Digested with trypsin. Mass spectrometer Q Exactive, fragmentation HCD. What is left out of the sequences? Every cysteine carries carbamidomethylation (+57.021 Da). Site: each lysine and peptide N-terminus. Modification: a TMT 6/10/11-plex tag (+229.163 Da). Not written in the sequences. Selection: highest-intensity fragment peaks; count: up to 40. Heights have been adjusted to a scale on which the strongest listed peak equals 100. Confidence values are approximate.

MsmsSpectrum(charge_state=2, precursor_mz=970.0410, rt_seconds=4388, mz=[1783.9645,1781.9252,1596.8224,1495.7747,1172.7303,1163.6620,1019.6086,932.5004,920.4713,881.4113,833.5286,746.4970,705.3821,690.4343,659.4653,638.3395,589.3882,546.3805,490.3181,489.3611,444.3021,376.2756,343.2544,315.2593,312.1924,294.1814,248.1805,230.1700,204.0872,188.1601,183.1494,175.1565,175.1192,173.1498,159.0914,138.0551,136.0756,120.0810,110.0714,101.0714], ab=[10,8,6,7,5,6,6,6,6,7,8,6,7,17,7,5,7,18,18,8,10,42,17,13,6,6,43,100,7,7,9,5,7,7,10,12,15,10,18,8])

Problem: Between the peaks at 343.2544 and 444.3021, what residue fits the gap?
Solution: A difference of 101.0477 is observed; it matches threonine (T), residue mass 101.0477.

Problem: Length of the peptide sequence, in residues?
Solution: Number of residues: 14.

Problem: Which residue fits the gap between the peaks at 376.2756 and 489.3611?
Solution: Subtraction gives 113.0855, which matches the residue mass of leucine or isoleucine (L/I) (113.0841).

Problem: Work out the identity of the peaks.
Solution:
ion	m/z
y1 +K	376.2756
y2 +L	489.3611
y3 +G	546.3805
y4 +L	659.4653
y5 +S	746.4970
y6 +S	833.5286
y7 +W	1019.6086
y9 +GS	1163.6620
y12 +CTA	1495.7747
y13 +T	1596.8224
b1 +I	343.2544
b2 +T	444.3021
b4 +CT	705.3821
b7 +AGS	920.4713
a1	315.2593
imm(W)	159.0914
tag ion	230.1700

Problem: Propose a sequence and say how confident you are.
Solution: ITCTAGSWSSLGLK [high, 99%]

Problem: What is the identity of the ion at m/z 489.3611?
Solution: The peak at m/z 489.3611 is y2: the last 2 residues (LK), charge 1+.

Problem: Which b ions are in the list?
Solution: b1, b2, b4 and b7.

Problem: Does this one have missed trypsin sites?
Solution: Count: 0.

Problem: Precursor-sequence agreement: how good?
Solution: A theoretical m/z of 970.0398 puts the error at +1.2 ppm.